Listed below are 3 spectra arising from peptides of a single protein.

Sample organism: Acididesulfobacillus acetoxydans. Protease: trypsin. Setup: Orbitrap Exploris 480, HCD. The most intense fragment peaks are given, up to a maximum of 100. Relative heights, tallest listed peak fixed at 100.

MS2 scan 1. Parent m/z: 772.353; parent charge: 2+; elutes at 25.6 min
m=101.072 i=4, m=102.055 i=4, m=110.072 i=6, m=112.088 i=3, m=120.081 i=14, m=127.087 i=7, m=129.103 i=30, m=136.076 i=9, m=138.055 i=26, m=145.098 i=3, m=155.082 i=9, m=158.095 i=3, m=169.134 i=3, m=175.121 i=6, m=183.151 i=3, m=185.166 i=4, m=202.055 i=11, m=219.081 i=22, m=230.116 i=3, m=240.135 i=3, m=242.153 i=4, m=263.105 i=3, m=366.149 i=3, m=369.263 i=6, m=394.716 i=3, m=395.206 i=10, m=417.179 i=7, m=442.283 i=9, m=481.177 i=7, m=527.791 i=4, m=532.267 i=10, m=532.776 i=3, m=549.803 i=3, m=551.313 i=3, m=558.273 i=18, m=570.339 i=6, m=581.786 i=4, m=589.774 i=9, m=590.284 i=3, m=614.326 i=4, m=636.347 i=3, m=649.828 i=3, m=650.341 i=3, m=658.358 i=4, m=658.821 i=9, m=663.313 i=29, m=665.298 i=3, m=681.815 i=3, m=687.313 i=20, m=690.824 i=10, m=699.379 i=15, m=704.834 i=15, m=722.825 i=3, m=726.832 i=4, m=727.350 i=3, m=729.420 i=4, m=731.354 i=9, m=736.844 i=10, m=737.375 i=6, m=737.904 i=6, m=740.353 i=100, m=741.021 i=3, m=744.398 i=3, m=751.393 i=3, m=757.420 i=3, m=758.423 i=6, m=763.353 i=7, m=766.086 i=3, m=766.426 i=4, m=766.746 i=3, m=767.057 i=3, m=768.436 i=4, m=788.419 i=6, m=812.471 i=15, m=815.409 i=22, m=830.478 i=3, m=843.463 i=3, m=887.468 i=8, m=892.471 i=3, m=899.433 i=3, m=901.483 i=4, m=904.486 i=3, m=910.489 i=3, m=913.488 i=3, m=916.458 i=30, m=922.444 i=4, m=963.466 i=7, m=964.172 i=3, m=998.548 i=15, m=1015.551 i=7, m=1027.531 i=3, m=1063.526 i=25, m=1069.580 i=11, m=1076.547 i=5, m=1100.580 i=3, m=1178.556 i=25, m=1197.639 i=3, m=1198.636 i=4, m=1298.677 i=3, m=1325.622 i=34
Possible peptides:
#1 AM(+15.99)FDFTKEYGRY, near certain, 99%
What each peak is:
ion	m/z
y3	395.206
y4	558.273
y5	687.313
y6	815.409
y7	916.458
y8	1063.526
y8^2	532.267
y9	1178.556
y10	1325.622
y10^2	663.313
b2	219.081
b3	366.149
b4	481.177
b11^2	681.815
y7-NH3	899.433
b2-CH4SO	155.082
b4-CH4SO	417.179
b6-CH4SO	665.298
prec-CH4SO^2	740.353
prec-H2O^2	763.353
imm(E)	102.055
imm(R-NH3)	112.088
imm(F)	120.081
imm(Y)	136.076

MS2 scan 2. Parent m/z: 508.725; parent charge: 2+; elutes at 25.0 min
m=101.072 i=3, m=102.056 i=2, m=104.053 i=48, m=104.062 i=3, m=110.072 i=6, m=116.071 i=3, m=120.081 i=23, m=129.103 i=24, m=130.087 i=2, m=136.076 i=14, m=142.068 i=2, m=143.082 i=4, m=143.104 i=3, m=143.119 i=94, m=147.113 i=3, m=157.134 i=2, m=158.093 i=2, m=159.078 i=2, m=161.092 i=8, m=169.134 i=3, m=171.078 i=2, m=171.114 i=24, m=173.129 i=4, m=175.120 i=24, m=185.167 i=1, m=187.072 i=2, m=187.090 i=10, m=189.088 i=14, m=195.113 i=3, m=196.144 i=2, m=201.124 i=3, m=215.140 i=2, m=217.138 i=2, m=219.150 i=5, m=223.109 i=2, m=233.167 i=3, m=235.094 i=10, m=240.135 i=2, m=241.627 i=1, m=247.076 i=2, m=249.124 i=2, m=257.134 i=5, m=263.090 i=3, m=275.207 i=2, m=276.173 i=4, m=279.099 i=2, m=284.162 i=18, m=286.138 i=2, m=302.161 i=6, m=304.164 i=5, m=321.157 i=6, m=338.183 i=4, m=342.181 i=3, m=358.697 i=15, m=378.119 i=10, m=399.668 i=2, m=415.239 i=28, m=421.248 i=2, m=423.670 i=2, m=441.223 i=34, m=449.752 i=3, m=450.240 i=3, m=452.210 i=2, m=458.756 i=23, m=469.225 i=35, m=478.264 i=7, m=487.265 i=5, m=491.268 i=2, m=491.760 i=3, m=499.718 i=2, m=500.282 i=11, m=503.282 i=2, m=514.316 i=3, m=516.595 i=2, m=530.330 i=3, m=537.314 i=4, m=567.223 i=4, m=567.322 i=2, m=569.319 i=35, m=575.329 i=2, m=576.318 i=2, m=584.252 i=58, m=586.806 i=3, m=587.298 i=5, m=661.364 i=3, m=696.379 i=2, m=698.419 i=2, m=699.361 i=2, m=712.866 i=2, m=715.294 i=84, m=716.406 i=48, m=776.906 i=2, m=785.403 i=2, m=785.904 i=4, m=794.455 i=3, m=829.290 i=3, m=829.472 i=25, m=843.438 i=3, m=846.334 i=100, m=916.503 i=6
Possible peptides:
#1 GIMMDMYR, near certain, 99%
What each peak is:
ion	m/z
y1	175.120
y2	338.183
y3	469.225
y4	584.252
y5	715.294
y6	846.334
y6^2	423.670
b2	171.114
y1-NH3	158.093
y2-NH3	321.157
y4-NH3	567.223
a2	143.119
prec-H2O^2	499.718
int(MM-CO)	235.094
int(MD)	247.076
int(MM)	263.090
int(MMD)	378.119
imm(M)	104.053
imm(Y)	136.076

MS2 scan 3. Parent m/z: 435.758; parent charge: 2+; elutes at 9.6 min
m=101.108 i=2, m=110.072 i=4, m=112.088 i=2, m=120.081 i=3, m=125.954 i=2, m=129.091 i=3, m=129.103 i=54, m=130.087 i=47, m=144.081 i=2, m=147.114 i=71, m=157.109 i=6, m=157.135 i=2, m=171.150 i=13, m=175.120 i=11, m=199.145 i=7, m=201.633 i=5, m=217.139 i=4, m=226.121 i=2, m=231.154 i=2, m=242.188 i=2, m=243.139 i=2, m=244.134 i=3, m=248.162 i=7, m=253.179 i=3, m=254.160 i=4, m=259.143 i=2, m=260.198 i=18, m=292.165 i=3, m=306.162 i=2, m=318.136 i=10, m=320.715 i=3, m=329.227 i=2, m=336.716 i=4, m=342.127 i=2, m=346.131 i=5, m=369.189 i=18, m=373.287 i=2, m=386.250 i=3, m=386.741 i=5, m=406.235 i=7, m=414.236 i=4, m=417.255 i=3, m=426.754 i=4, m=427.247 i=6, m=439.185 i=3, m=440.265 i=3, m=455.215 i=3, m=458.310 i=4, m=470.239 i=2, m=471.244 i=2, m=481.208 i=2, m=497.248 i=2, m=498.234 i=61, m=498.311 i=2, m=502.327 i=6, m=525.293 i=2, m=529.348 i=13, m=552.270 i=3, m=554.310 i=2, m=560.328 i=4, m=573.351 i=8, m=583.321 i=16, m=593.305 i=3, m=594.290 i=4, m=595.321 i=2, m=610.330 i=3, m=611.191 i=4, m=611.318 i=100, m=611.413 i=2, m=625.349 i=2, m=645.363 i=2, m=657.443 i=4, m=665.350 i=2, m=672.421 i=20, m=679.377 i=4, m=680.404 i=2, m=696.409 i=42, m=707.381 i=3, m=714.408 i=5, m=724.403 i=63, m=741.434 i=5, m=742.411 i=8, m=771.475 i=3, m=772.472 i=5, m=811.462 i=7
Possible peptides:
#1 RPDELLK, near certain, 99%
What each peak is:
ion	m/z
y1	147.114
y2	260.198
y3	373.287
y4	502.327
y6	714.408
b2	254.160
b3	369.189
b4	498.234
b5	611.318
b5^2	306.162
b6	724.403
y1-H2O	129.103
y1-NH3	130.087
y2-H2O	242.188
b4-NH3	481.208
b5-H2O	593.305
b5-NH3	594.290
b6-NH3	707.381
a4	470.239
a5	583.321
a6	696.409
prec-H2O^2	426.754
prec-NH3^2	427.247
int(PDEL)	455.215
int(DELL)	471.244
imm(K)	101.108
imm(R-NH3)	112.088

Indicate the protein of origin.
Uroporphyrinogen decarboxylase (DEACI_1425, A0A8S0WF84).

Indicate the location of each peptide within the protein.
GIMMDMYR (227-234), RPDELLK (235-241), AMFDFTKEYGRY (402-413).

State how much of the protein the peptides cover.
Of 413 residues, they cover 27 (7%).